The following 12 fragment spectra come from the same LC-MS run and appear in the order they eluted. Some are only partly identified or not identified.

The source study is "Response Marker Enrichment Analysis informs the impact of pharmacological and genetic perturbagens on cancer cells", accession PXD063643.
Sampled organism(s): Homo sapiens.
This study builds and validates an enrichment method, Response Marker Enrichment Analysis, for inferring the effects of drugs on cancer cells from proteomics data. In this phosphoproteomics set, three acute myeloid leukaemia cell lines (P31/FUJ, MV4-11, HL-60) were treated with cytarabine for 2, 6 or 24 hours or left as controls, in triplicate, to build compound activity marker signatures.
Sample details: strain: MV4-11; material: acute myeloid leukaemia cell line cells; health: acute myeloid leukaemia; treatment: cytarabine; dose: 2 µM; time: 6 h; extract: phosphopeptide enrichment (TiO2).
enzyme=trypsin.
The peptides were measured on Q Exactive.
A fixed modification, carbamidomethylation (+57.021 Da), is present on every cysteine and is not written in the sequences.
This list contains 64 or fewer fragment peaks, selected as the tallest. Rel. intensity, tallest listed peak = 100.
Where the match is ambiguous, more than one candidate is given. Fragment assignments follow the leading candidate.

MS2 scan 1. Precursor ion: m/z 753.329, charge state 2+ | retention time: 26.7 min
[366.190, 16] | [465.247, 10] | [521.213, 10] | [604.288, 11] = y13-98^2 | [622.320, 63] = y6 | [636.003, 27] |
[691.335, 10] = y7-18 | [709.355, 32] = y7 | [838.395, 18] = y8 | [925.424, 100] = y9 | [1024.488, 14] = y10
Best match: VTS(ph)GGVSESPSGFSK, moderate / VT(ph)SGGVSESPSGFSK, very low

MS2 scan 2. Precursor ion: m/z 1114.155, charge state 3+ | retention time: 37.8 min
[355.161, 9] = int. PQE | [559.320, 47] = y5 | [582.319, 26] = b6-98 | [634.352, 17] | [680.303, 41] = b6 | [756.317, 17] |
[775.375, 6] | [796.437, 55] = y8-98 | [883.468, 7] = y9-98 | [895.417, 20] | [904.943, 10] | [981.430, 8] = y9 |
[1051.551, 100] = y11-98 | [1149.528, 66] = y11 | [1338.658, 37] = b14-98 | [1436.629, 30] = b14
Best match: KAS(ph)VVDPSTESSPAPQEGSEQPASPAS(ph)PLSSR, low

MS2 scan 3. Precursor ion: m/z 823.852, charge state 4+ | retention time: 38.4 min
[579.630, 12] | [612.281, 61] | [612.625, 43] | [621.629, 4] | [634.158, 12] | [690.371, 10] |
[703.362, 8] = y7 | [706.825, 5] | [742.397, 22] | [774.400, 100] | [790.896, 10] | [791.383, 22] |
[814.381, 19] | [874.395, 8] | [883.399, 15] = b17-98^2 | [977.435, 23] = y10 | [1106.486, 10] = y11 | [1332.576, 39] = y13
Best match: KSSFNVS(ph)DVARPEAAGS(ph)PPEEGGCTEGTPAK, very low / KS(ph)SFNVSDVARPEAAGS(ph)PPEEGGCTEGTPAK, very low / KSS(ph)FNVSDVARPEAAGS(ph)PPEEGGCTEGTPAK, very low

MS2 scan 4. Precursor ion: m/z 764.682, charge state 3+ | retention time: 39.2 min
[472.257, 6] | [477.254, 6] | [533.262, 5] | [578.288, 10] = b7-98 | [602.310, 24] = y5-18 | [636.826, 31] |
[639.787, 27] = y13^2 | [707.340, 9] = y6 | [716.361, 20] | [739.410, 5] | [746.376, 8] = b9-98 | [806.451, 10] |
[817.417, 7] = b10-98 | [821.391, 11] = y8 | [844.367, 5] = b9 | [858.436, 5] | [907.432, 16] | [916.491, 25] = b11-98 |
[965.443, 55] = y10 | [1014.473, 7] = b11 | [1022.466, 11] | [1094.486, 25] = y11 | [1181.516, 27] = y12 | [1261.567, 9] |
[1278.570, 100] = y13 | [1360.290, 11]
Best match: T(ph)PAAPASPAAVPSEGSGGSTTGWR, low / TPAAPAS(ph)PAAVPSEGSGGSTTGWR, low

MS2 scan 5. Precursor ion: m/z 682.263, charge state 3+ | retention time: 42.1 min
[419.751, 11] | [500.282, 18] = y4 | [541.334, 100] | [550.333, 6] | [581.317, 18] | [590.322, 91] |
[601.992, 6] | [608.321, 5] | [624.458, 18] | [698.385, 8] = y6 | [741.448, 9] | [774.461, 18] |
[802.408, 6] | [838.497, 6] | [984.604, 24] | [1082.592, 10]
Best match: M(ox)S(ph)CFSRPSMS(ph)PTPLDR, very low / M(ox)SCFS(ph)RPSMS(ph)PTPLDR, very low / M(ox)SCFSRPS(ph)MS(ph)PTPLDR, very low

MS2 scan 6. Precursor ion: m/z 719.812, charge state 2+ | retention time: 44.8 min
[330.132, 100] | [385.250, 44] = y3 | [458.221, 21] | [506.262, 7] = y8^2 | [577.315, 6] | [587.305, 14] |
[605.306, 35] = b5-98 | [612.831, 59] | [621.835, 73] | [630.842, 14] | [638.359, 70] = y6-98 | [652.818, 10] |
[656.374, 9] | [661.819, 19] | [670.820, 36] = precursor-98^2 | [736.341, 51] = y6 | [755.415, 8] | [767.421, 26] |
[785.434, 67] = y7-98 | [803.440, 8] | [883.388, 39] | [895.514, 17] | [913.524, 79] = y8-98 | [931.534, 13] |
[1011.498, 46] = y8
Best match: S(ph)PYKFPSS(ph)PLR, high / S(ph)PYKFPS(ph)SPLR, very low

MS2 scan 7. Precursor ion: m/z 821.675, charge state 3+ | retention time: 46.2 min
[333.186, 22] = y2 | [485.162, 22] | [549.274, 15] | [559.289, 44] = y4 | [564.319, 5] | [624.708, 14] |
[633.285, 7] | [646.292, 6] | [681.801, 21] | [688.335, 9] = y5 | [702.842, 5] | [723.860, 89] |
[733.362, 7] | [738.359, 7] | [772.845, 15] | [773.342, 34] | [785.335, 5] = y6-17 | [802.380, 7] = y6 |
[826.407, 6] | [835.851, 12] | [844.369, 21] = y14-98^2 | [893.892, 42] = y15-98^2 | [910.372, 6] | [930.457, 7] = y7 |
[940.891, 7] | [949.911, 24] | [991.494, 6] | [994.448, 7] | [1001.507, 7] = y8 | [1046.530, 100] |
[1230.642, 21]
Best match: TMFAQVES(ph)DDEEAKNEPEWK, high

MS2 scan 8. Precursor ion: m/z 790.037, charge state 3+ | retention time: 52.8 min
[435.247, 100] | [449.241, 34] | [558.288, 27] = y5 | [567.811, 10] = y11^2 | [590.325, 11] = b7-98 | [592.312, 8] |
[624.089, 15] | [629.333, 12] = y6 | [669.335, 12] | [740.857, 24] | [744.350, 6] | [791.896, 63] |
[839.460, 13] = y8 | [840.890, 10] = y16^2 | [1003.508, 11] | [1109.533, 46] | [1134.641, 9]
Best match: GPAAPLT(ph)PGPQS(ph)PPTPLAPGQEK, very low / GPAAPLTPGPQS(ph)PPT(ph)PLAPGQEK, very low / YTPPTQPPIS(ph)PPYQEACTLK, very low / GPAAPLT(ph)PGPQSPPT(ph)PLAPGQEK, very low

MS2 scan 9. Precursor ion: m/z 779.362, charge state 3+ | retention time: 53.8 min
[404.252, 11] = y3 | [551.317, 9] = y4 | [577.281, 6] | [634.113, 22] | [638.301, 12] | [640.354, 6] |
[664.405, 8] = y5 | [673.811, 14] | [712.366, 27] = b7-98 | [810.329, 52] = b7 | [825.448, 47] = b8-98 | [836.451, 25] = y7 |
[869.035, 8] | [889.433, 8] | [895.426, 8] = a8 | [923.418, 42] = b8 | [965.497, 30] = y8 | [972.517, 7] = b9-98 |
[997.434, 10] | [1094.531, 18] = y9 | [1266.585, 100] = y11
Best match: KVQS(ph)TADIFGDEEGDLFKEK, low / KVQST(ph)ADIFGDEEGDLFKEK, very low

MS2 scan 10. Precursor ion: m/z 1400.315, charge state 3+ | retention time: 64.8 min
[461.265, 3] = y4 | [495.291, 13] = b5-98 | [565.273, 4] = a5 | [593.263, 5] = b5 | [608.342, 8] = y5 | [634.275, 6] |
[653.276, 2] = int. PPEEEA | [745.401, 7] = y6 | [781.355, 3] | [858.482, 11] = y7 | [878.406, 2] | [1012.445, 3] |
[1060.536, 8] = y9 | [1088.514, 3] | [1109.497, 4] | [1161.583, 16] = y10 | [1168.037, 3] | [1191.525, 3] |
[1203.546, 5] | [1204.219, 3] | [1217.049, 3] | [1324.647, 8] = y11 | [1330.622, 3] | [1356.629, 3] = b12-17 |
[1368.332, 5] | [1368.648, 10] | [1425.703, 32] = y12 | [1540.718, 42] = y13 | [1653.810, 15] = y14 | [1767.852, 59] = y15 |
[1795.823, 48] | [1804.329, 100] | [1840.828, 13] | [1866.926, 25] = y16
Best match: SKS(ph)PLPPEEEAKDEEEDQTLVNLDTYTSDLHFQVSK, moderate / S(ph)KSPLPPEEEAKDEEEDQTLVNLDTYTSDLHFQVSK, very low

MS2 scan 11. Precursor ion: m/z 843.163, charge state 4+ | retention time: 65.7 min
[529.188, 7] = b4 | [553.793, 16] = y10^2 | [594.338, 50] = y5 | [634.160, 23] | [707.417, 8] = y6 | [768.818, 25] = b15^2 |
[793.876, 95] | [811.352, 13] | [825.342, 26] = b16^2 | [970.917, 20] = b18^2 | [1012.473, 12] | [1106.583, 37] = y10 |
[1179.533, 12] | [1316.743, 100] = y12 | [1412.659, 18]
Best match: (pyro)-QHS(ph)LPSSEHLGADGGLYQIPLPSSQIPPQPR, very low / (pyro)-QHSLPSSEHLGADGGLY(ph)QIPLPSSQIPPQPR, very low / (pyro)-QHSLPS(ph)SEHLGADGGLYQIPLPSSQIPPQPR, very low / (pyro)-QHSLPSS(ph)EHLGADGGLYQIPLPSSQIPPQPR, very low

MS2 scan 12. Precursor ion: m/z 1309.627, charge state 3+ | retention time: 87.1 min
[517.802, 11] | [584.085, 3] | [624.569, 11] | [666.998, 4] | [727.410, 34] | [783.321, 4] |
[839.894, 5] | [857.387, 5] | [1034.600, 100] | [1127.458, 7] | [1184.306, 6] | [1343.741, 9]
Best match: none found